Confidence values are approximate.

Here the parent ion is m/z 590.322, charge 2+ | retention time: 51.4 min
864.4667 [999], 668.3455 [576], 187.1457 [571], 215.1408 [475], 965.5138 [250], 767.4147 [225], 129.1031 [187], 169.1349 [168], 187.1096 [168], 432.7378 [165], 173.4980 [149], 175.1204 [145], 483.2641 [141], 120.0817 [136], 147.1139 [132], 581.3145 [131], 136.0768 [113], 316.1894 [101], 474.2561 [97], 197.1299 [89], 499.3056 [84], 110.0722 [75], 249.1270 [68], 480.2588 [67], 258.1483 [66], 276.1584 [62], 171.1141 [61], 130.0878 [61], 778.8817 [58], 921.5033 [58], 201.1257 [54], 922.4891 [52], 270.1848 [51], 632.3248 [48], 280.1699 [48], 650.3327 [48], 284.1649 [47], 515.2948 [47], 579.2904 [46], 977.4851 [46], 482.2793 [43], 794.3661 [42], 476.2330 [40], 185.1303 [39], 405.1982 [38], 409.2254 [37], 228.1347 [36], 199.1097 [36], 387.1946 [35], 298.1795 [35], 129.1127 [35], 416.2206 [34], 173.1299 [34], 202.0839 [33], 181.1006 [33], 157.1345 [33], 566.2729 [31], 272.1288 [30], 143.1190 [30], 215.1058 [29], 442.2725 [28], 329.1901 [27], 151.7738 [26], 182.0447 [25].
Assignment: TLTPVSTAYAR
Certainty: confident
Next best: none close
Chemical formula: C52H86N14O17; Theoretical neutral mass: 1178.6295 Da; Explained intensity: 66%; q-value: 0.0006; Residues whose order the peaks leave open: T1-L2, Y9-A10
Fragment ions:
864.4667 [999] y8, 668.3455 [576] y6, 187.1457 [571] a2, 215.1408 [475] b2, 965.5138 [250] y9, 767.4147 [225] y7, 129.1031 [187] none, 169.1349 [168] none, 187.1096 [168] internal VS, 432.7378 [165] y8^2, 173.4980 [149] none, 175.1204 [145] y1, 483.2641 [141] y9^2, 120.0817 [136] none, 147.1139 [132] none, 581.3145 [131] y5, 136.0768 [113] immonium Y, 316.1894 [101] b3, 474.2561 [97] y9-H2O^2, 197.1299 [89] b2-H2O, 499.3056 [84] none, 110.0722 [75] none, 249.1270 [68] none, 480.2588 [67] y4, 258.1483 [66] none, 276.1584 [62] none, 171.1141 [61] internal TP-CO, 130.0878 [61] none, 778.8817 [58] none, 921.5033 [58] none, 201.1257 [54] none, 922.4891 [52] none, 270.1848 [51] none, 632.3248 [48] none, 280.1699 [48] none, 650.3327 [48] y6-H2O, 284.1649 [47] internal PVS, 515.2948 [47] none, 579.2904 [46] none, 977.4851 [46] none, 482.2793 [43] none, 794.3661 [42] none, 476.2330 [40] none, 185.1303 [39] none, 405.1982 [38] none, 409.2254 [37] y3, 228.1347 [36] none, 199.1097 [36] internal TP, 387.1946 [35] none, 298.1795 [35] b3-H2O, 129.1127 [35] none, 416.2206 [34] none, 173.1299 [34] none, 202.0839 [33] none, 181.1006 [33] internal TP-H2O, 157.1345 [33] none, 566.2729 [31] none, 272.1288 [30] none, 143.1190 [30] none, 215.1058 [29] none, 442.2725 [28] none, 329.1901 [27] none, 151.7738 [26] none, 182.0447 [25] none.

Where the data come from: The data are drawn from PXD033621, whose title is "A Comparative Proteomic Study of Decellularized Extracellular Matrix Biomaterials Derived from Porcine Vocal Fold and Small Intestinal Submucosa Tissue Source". Species of origin: Sus scrofa. Sample details: material: small intestinal submucosa; treatment: decellularized (commercial). Proteins were proteolysed with trypsin. Acquired on Orbitrap Fusion.